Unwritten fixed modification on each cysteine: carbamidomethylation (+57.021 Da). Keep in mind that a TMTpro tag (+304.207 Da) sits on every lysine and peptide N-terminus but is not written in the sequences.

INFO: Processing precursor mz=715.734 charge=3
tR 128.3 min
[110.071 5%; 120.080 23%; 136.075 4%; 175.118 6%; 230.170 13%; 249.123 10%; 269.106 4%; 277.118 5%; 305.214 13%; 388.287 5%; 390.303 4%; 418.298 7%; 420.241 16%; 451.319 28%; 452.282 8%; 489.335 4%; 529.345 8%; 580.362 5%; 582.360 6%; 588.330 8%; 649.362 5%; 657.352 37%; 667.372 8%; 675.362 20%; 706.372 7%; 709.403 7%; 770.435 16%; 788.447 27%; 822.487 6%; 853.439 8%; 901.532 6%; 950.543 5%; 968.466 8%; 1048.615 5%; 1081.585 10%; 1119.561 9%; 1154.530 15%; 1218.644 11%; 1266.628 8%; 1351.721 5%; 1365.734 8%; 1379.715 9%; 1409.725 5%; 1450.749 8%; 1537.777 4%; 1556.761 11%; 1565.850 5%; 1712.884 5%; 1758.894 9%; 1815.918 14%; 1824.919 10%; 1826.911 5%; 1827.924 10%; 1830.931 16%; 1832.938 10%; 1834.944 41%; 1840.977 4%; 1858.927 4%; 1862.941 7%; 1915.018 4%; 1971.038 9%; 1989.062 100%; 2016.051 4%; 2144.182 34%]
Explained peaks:
Imm-F	120.08
cleaved tag	305.21
y1	451.32
b1	452.28
y2	582.36
b3-H2O	649.36
b3	667.37
b7	1119.56
b8	1266.63
a9	1351.72
y9	1365.73
b9	1379.72
b10	1450.75
y11	1565.85
Sequence: FQSISTEFLALMK, carrying a sodium ion in place of a proton (+21.982 Da) at an undetermined site
Certainty: 90%
Protein's organism: Mus musculus

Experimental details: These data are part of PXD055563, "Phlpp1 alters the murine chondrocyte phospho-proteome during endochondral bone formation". The biological source of the sample is Mus musculus. Experimental condition: material: chondrocytes; extract: total protein (unenriched); fraction: 09. The peptides result from digestion with trypsin. The mass spectrometer was Orbitrap Fusion Lumos.